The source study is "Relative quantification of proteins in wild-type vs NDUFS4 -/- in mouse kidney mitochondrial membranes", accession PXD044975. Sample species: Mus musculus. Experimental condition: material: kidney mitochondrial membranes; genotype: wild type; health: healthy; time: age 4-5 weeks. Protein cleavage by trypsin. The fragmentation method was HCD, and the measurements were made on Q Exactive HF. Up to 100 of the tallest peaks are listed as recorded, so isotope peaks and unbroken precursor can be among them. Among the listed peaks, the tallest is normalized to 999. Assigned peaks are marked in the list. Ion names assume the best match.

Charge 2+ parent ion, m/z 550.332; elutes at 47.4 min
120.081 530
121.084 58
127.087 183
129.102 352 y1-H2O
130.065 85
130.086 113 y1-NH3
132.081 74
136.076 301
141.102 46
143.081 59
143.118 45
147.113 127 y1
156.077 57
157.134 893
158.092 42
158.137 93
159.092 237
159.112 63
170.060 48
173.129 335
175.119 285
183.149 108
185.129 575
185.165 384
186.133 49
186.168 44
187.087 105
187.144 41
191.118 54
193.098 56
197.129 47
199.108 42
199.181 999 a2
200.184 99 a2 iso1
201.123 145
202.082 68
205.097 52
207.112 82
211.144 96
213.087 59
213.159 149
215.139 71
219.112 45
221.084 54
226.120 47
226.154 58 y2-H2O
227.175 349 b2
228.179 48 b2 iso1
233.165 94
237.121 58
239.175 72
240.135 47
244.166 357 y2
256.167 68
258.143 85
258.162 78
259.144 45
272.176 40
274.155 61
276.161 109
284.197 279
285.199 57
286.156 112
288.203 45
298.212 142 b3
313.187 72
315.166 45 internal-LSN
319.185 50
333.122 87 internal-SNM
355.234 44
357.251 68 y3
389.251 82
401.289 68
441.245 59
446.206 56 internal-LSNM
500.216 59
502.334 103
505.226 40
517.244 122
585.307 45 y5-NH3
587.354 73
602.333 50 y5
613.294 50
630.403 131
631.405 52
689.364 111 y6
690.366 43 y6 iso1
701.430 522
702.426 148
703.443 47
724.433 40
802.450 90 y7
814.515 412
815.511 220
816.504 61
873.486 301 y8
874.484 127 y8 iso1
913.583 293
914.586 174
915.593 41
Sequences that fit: {"LIALSNMLPK": "99%"}
Elemental formula: C50H90N12O13S | Theoretical neutral mass: 1098.6471 Da | Bond coverage: 7 of 9 | Source protein: Aminopeptidase N (Anpep, P97449) | Organism: Mus musculus | Peptide ends: one end was not made by the enzyme | Residues whose order the peaks leave open: N6-M7